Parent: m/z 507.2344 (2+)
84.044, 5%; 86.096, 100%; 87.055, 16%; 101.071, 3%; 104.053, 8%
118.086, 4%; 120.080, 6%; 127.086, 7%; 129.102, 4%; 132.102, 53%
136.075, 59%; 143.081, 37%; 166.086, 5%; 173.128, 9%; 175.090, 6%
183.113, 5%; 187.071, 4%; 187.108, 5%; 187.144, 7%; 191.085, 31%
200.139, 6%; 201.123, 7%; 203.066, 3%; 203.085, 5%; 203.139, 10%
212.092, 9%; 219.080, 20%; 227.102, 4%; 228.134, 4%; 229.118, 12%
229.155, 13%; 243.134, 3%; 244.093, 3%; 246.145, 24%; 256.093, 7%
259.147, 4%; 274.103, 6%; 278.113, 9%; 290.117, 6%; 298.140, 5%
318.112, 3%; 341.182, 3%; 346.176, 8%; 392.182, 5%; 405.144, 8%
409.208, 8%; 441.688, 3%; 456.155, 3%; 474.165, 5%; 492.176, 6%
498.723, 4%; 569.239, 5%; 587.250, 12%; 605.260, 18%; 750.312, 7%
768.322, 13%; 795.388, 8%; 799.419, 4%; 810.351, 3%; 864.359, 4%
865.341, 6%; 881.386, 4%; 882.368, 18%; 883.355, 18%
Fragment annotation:
| m/z | ion |
|---|---|
| 132.102 | y1 |
| 246.145 | y2 |
| 409.208 | y3 |
| 795.388 | y7 |
| 219.080 | b2 |
| 290.117 | b3 |
| 405.144 | b4 |
| 492.176 | b5 |
| 605.260 | b6 |
| 768.322 | b7 |
| 882.368 | b8 |
| 228.134 | y2-H2O |
| 229.118 | y2-NH3 |
| 392.182 | y3-NH3 |
| 474.165 | b5-H2O |
| 587.250 | b6-H2O |
| 750.312 | b7-H2O |
| 864.359 | b8-H2O |
| 865.341 | b8-NH3 |
| 191.085 | a2 |
| 498.723 | prec-NH3(2+) |
| 173.128 | SL-CO internal |
| 175.090 | MA-CO internal |
| 183.113 | SL-H2O internal |
| 187.071 | AD internal |
| 201.123 | SL internal |
| 203.066 | DS internal |
| 203.085 | MA internal |
| 256.093 | ADS-H2O internal |
| 274.103 | ADS internal |
| 278.113 | YN internal |
| 318.112 | MAD internal |
| 86.096 | Imm-L/I |
| 87.055 | Imm-N |
| 104.053 | Imm-M |
| 136.075 | Imm-Y |
First choice: SMADSLYNI
Match confidence: 99%
PTMs: none; Theoretical neutral mass: 1012.4535 Da; Intensity explained: 73%; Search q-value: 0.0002; From protein: Calmodulin-regulated spectrin-associated protein 1 (CAMSAP1, Q5T5Y3); Species: Homo sapiens; Observed mass: 1012.454 Da

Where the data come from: Origin (species): Homo sapiens. Experimental condition: run type: fraction series; strain: SK-N-MC expressing HLA-A*02:01; material: cells; health: Ewing sarcoma; treatment: interferon gamma; dose: 100 IU/mL; time: 24 h; extract: HLA class I peptides (bb7.2 immunoprecipitation); fraction: 2. Prep note: protease digestion skipped. The instrument in this experiment was Orbitrap Fusion; ions were fragmented by HCD.